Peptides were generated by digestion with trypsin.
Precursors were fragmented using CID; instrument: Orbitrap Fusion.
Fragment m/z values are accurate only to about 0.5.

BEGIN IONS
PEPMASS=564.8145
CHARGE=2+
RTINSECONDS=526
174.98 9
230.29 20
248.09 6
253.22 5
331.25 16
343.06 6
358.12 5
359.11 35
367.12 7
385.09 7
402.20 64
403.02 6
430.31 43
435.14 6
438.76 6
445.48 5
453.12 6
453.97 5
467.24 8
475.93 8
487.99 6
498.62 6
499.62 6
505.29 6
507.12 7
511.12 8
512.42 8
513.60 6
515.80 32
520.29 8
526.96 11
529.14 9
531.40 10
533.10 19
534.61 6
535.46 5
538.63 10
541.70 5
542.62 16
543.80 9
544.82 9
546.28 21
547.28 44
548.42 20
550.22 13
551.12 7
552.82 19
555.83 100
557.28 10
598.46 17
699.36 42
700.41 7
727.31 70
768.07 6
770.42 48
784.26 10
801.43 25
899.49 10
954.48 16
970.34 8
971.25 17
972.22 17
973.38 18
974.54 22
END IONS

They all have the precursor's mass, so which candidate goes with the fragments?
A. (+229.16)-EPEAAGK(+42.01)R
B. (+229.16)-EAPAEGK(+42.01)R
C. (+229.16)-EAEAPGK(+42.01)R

Answer: B

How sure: secure, 99%
Fragment assignments: 174.98 = y1, 331.25 = a1, 359.11 = b1, 385.09 = y3-NH3, 402.20 = y3 or a2, 430.31 = b2, 531.40 = y4, 555.83 = precursor-H2O²⁺, 598.46 = b4, 699.36 = y6, 700.41 = y6 isotope, 727.31 = b5, 770.42 = y7, 784.26 = b6, 954.48 = b7